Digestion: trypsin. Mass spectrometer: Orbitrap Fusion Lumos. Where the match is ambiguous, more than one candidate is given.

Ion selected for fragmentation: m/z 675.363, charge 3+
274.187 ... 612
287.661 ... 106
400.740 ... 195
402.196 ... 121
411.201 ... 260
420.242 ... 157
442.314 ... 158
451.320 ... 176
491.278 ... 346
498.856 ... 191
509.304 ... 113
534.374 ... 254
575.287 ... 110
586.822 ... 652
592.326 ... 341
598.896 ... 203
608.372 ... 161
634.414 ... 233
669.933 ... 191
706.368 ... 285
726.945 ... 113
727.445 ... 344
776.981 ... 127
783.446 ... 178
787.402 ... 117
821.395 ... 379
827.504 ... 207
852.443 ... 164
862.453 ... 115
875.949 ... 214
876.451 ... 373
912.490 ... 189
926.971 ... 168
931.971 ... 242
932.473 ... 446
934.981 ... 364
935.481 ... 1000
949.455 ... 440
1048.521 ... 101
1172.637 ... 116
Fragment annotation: {"y2": 274.187, "y7^2+": 400.740, "b2": 509.304, "y11^2+": 586.822, "b3": 608.372, "y7-17": 783.446, "b5": 852.443, "b14^2+": 875.949, "b14^2+ M+1": 876.451, "y8-17": 912.490, "y11": 1172.637}
First choice: [+304.2071]-FGVEDGSVEGLRAEVR
Conf.: 0.90
Chemical formula: C81[13C]7H143N23[15N]2O29
Backbone bonds with an ion: 5 of 15
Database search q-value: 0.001
Precursor neutral mass: 2023.067 Da
Likely co-fragmented peptide: [+304.2071]-DATNDQVTVDAAEAIK[+304.2071]K[+304.2071] (4+, m/z 676.13): y1 451.320, b2 491.278, b3 592.326, b4 706.368, b5 821.395, b6 949.455, b7 1048.521